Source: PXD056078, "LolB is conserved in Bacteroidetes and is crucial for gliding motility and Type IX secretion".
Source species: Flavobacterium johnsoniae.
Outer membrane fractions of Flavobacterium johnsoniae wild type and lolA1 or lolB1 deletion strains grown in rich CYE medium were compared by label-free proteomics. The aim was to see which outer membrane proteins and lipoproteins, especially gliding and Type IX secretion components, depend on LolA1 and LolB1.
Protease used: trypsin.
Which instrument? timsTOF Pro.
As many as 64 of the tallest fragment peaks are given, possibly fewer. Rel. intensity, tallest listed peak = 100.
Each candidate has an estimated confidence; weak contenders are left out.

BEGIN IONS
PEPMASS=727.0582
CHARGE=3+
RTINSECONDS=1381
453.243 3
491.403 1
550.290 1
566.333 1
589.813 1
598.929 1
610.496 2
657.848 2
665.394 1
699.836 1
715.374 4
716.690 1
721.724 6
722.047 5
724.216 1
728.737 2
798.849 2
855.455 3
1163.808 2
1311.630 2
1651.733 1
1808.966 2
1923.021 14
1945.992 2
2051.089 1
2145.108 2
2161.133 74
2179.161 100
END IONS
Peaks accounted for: 453.243 [b4-NH3], 550.290 [y9-H2O++], 566.333 [b5-NH3], 657.848 [b12++], 665.394 [b6-NH3], 699.836 [y12++], 855.455 [y15++], 1311.630 [y11], 1808.966 [y16], 1923.021 [y17], 1945.992 [b17], 2051.089 [y18], 2179.161 [p]
Top candidate: QKNVIVVSGHDHNLQYISK (fairly high)
Modifications: none
Molecular formula: C96H155N29O29
Monoisotopic mass: 2178.1546 Da
Precursor error: -0.8 ppm
Backbone bonds with an ion: 8 of 18
From protein: Calcineurin-like phosphoesterase (SAMN05444388_102505, A0A1M5JGP1)
Residues: 305-323
Protein's organism: Flavobacterium johnsoniae